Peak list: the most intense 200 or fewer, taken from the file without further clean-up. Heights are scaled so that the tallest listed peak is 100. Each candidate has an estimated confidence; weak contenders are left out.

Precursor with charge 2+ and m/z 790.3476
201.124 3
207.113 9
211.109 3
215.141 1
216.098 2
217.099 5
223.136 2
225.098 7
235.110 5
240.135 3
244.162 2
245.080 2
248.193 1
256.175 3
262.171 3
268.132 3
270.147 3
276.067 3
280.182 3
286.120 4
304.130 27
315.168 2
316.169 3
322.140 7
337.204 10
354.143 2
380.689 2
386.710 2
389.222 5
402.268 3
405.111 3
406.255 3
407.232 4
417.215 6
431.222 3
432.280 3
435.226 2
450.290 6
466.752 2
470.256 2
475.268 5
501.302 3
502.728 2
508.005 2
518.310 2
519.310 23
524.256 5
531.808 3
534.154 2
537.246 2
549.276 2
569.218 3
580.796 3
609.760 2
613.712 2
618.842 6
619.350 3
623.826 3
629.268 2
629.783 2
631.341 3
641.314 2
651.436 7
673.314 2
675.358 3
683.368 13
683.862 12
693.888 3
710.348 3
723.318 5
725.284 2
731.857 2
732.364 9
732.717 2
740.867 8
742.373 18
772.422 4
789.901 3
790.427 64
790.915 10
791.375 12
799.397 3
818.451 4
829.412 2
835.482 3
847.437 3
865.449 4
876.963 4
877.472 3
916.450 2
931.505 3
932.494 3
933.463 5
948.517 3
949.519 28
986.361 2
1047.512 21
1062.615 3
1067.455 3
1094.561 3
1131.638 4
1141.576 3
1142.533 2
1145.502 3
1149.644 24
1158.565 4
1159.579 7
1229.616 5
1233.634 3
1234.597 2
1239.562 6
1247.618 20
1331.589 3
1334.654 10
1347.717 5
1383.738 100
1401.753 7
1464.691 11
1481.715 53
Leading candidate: FSSINS(ph)DK(+4)S(ph)LGEK(+4)
Conf.: 99%
Chemical formula: C60H92[2H]8N16O29P2 | Calculated monoisotopic mass: 1578.6819 Da | Precursor error: -0.8 ppm | Matched intensity: 25% | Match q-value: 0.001 | Source protein: Synergin gamma (SYNRG, Q9UMZ2) | Residues: 784-796 | Protein's organism: Homo sapiens | Measured neutral mass: 1578.681 Da | Order taken from the database: F1-S2, S6-S9, E12-K13
Peak assignments:
- a2, 207.113
- b2-H2O, 217.099
- b2, 235.110
- y2-H2O, 262.171
- y2, 280.182
- b3-H2O, 304.130
- SIN internal, 315.168
- b3, 322.140
- y3, 337.204
- a4, 407.232
- b4-H2O, 417.215
- y4-H2O, 432.280
- b4, 435.226
- y4, 450.290
- y5-H3PO4, 519.310
- y9-H3PO4 2+, 524.256
- b5, 549.276
- y10-H3PO4 2+, 580.796
- y10 2+, 629.783
- y6-H3PO4, 651.436
- y11 2+, 673.314
- b8-H3PO4, 865.449
- y8-H3PO4, 933.463
- y9-H3PO4, 1047.512
- b10-H3PO4, 1145.502
- y11-H3PO4, 1247.618
- b12-H3PO4, 1331.589
- y12-H3PO4, 1334.654

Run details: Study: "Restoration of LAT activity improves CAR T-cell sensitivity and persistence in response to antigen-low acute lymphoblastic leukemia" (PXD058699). Taxonomy: Homo sapiens. Digestion: trypsin. The measurements were made on Q Exactive HF-X. Multiply charged fragments may be listed at their singly charged m/z, since the data were charge-deconvoluted.